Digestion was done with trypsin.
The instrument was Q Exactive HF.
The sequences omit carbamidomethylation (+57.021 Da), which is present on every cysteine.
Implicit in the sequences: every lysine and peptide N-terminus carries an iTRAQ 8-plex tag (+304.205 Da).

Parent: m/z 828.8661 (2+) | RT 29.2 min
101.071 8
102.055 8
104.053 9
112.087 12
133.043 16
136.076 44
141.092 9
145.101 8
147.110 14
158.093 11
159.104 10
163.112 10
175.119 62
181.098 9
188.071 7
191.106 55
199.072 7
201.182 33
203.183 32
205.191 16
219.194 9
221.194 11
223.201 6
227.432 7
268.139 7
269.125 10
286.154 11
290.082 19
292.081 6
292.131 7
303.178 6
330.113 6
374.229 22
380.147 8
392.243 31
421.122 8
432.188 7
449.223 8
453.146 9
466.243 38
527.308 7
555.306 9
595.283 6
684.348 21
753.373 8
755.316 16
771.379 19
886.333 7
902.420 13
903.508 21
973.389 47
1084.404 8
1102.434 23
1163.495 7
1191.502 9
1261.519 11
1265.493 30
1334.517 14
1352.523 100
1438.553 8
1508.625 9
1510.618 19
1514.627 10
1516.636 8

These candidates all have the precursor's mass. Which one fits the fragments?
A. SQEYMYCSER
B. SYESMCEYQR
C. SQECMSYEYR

Answer: B

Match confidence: almost certain
Peaks accounted for:
m/z 101.071: imm. Q
m/z 102.055: imm. E
m/z 104.053: imm. M
m/z 112.087: imm. R-NH3
m/z 133.043: imm. C(cam)
m/z 136.076: imm. Y
m/z 158.093: y1-NH3
m/z 175.119: y1
m/z 286.154: y2-NH3
m/z 290.082: CE internal
m/z 292.131: YQ internal
m/z 303.178: y2
m/z 380.147: YES internal
m/z 392.243: b1
m/z 421.122: MCE internal
m/z 449.223: y3-NH3
m/z 453.146: CEY internal
m/z 466.243: y3
m/z 527.308: a2
m/z 555.306: b2
m/z 595.283: y4
m/z 684.348: b3
m/z 753.373: b4-H2O
m/z 755.316: y5
m/z 771.379: b4
m/z 902.420: b5
m/z 973.389: y7
m/z 1084.404: y8-H2O
m/z 1102.434: y8
m/z 1163.495: a7
m/z 1191.502: b7
m/z 1265.493: y9